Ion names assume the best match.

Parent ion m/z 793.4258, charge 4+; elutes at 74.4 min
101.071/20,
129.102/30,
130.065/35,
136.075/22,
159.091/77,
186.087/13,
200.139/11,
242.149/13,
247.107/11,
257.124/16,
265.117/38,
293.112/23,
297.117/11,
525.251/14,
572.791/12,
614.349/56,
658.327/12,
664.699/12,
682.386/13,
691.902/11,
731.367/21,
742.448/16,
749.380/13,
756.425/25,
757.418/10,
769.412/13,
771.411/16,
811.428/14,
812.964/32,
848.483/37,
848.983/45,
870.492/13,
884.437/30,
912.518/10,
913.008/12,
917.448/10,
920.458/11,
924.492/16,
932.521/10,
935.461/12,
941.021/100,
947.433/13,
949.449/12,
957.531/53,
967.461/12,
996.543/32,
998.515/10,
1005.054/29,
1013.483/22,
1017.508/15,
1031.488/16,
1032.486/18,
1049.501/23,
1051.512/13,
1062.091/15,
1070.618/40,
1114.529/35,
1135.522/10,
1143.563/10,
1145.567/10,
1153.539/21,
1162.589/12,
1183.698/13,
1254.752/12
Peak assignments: 614.349 y5, 742.448 y6, 870.492 y7, 957.531 y8, 1070.618 y9, 1183.698 y10, 1254.752 y11, 691.902 y12++, 756.425 y13++, 812.964 y14++, 848.483 y15++, 912.518 y16++, 941.021 y17++, 1005.054 y18++, 293.112 b2, 749.380 b6, 935.461 b7, 1049.501 b8, 525.251 b8++, 1162.589 b9, 129.102 y1-H2O, 932.521 y17-NH3++, 996.543 y18-NH3++, 731.367 b6-H2O, 917.448 b7-H2O, 1031.488 b8-H2O, 1032.486 b8-NH3, 1145.567 b9-NH3, 572.791 b9-H2O++, 265.117 a2, 186.087 int QG, 242.149 int LQ, 257.124 int GQA, 101.071 imm. Q, 136.075 imm. Y, 159.091 imm. W, 848.983 y15++ 13C
Assignment: EYVKQTWNLQGQALEQAIISQKPQLEK, confident, 99%
Modified residues: none
Precursor mass error: -1.0 ppm
Protein's organism: Homo sapiens

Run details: Sample species: Homo sapiens. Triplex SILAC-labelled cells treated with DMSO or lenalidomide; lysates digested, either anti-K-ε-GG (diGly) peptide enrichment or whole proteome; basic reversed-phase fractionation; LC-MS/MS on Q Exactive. Experimental condition: extract: whole proteome; method: triplex SILAC (light/medium/heavy), basic reversed-phase fractionation, Q Exactive; silac mix: light lenalidomide 1 uM, medium lenalidomide 10 uM, heavy DMSO; fraction: 16. The protease used was trypsin. Note that fragmentation was by HCD.